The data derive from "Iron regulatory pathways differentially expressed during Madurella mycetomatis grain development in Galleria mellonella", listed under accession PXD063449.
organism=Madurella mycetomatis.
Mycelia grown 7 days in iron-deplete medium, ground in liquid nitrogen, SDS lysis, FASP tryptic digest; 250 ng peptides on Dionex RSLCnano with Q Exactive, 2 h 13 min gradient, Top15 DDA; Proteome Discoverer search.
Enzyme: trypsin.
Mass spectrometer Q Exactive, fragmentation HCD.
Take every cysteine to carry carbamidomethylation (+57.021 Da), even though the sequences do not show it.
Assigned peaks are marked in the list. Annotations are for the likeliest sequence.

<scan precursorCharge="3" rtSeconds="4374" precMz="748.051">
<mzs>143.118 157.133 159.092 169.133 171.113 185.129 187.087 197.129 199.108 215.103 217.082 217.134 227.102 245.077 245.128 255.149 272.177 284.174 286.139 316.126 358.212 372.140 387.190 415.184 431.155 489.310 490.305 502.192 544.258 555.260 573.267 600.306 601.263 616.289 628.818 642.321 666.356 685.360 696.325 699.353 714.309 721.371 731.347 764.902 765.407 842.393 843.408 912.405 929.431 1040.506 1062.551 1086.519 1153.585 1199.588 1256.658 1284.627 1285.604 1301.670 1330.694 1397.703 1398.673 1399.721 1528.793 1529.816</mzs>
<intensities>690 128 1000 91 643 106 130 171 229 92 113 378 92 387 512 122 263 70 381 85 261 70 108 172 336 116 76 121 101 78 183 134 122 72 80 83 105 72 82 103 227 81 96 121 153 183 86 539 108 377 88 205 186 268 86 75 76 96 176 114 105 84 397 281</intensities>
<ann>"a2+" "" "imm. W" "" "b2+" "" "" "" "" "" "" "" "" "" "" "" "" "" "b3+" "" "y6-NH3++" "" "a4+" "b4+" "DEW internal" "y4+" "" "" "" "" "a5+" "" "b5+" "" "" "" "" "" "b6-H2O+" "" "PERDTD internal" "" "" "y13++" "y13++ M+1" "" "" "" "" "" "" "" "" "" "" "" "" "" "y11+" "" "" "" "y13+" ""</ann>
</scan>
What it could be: {"AVDEWIPTPERDTDKPFLL": "90%"}
Mods: none | Chemical formula: C103H156N24O32 | Backbone bonds with an ion: 7 of 18 | Source protein: Elongation factor Tu (MMYC01_203541, A0A175WBP1) | Termini: one end was not made by the enzyme | Residues whose order the peaks leave open: A1-V2, P7-T8, P9-K15, P16-L19